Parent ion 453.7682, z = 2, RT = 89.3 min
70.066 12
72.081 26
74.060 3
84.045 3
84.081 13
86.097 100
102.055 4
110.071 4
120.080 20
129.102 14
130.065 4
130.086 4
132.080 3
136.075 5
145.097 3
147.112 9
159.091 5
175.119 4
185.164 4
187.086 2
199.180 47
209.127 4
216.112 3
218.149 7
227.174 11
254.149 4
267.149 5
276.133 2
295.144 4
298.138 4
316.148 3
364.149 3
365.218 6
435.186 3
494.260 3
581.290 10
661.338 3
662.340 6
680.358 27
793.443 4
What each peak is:
immonium V 72.081
immonium E-H2O 84.045
immonium K-NH3 84.081
immonium L/I 86.097
immonium E 102.055
immonium F 120.080
y1-H2O 129.102
y1-NH3 130.086
y1 147.112
a2 199.180
y2 218.149
b2 227.174
int. VSE-H2O 298.138
int. VSE 316.148
int. SEF 364.149
y3 365.218
int. SEFA 435.186
y4 494.260
y5 581.290
y6 680.358
y7 793.443
Interpretation: LIVSEFAK
Reliability: firm
Could also be: none found
PTMs: none; Formula: C43H71N9O12; Precursor mass error: -0.4 ppm; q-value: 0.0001; Protein's organism: Saccharomyces cerevisiae

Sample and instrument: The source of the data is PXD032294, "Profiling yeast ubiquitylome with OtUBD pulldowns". The sample was obtained from Saccharomyces cerevisiae. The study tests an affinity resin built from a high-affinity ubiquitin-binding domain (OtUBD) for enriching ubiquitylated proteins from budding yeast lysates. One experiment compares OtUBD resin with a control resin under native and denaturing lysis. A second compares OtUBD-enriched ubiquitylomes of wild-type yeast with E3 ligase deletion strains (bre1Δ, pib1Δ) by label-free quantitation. Recorded for this sample: material: whole cell lysate, affinity pulldown eluate; medium: YPD; time: mid-exponential phase. Proteins were cut into peptides with trypsin. The mass spectrometer was Q Exactive.